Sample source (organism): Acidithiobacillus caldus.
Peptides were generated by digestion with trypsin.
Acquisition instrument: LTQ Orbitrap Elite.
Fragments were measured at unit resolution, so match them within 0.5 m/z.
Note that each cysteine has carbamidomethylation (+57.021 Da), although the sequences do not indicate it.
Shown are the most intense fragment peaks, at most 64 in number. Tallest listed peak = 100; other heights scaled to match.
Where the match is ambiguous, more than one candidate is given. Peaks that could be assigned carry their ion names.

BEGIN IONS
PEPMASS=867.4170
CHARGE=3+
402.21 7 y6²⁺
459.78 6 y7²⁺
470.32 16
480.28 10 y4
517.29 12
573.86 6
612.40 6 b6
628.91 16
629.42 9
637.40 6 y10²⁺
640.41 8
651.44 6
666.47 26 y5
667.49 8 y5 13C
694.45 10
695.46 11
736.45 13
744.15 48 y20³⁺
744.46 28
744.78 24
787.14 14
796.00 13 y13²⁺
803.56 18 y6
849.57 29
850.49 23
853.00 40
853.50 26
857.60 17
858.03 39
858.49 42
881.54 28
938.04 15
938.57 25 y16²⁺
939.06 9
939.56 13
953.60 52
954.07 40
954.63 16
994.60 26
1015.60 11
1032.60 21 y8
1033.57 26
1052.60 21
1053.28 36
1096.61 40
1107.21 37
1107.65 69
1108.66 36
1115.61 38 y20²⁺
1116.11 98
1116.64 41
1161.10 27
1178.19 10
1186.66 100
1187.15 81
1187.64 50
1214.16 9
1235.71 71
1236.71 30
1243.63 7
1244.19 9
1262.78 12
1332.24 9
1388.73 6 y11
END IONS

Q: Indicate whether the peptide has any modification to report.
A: No reportable modification.

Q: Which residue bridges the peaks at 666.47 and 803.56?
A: Between the peaks lies a gap of 137.09, matching histidine (H), for which the residue mass is 137.06.

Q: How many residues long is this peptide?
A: Residues: 23.

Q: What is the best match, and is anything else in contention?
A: ELKPSGLDGISDDQINDHWGLYK (0.90)

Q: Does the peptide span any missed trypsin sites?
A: No missed sites.

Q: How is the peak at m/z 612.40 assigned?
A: m/z 612.40 is b6: the first 6 residues (ELKPSG), charge 1+.

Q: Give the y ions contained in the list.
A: y4, y5, y6, y7, y8, y10, y11, y13, y16 and y20.

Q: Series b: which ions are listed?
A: b6.